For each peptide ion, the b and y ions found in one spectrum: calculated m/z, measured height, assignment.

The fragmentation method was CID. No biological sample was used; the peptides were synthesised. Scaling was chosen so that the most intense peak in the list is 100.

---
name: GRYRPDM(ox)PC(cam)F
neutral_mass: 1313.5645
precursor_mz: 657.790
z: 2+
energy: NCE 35
mz_values: [214.130,326.117,373.191,377.193,423.170,446.708,495.235,533.294,570.205,575.250,629.279,630.347,745.374,782.285,892.409,938.386,1101.449]
intensity_values: [1,11,38,1,18,10,2,11,55,7,1,4,100,6,6,1,3]
ion: ["b2+","y2+","b6++","b3+","y3+","b7++","b8++","b4+","y4+","b9++","y9++","b5+","b6+","y6+","b7+","y7+","y8+"]

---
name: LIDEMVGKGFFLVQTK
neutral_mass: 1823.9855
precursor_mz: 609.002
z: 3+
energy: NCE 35
mz_values: [227.175,248.160,294.689,342.202,368.224,376.219,441.758,443.739,470.269,471.245,472.250,475.287,534.316,545.784,562.827,588.372,619.318,675.860,677.881,701.354,725.394,735.440,742.403,758.375,789.423,799.916,839.947,856.458,882.508,886.470,939.530,943.492,1090.560,1124.646,1223.715,1237.629,1350.713]
intensity_values: [2,12,3,2,25,31,19,6,9,2,6,100,6,31,7,75,14,46,3,8,22,68,2,2,17,5,14,2,7,10,7,19,18,6,2,7,1]
ion: ["b2+","y2+","y5++","b3+","y6++","y3+","y7++","b8++","y8++","b4+","b9++","y4+","y9++","b10++","y10++","y5+","b11++","b12++","y12++","b6+","b13++","y6+","y13++","b7+","b14++","y14++","b15++","y15++","y7+","b8+","y8+","b9+","b10+","y10+","y11+","b11+","b12+"]

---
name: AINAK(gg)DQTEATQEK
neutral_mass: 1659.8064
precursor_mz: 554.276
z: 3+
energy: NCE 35
mz_values: [185.128,276.155,299.171,370.208,404.214,428.220,467.727,478.743,505.262,525.241,543.265,576.299,578.783,612.346,629.307,646.310,681.828,693.336,705.341,727.373,738.850,757.858,806.389,855.432]
intensity_values: [8,1,4,4,8,4,3,3,6,9,14,15,2,5,1,19,19,2,7,3,100,1,5,2]
ion: ["b2+","y2+","b3+","b4+","y3+","b7++","y8++","b8++","y4+","y9++","b9++","y5+","b10++","b5+","b11++","y10++","y11++","b12++","y6+","b6+","y12++","b13++","y7+","b7+"]

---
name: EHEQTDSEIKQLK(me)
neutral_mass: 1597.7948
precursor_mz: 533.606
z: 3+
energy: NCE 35
mz_values: [161.128,265.687,267.109,274.213,322.229,396.151,402.271,430.266,478.683,487.779,524.210,530.366,538.303,602.333,643.450,666.854,719.844,740.285,772.493,859.525,956.359]
intensity_values: [1,1,5,2,26,2,7,100,2,9,3,5,17,29,7,86,2,5,1,2,2]
ion: ["y1+","y4++","b2+","y2+","y5++","b3+","y3+","y7++","b8++","y8++","b4+","y4+","y9++","y10++","y5+","y11++","b12++","b6+","y6+","y7+","b8+"]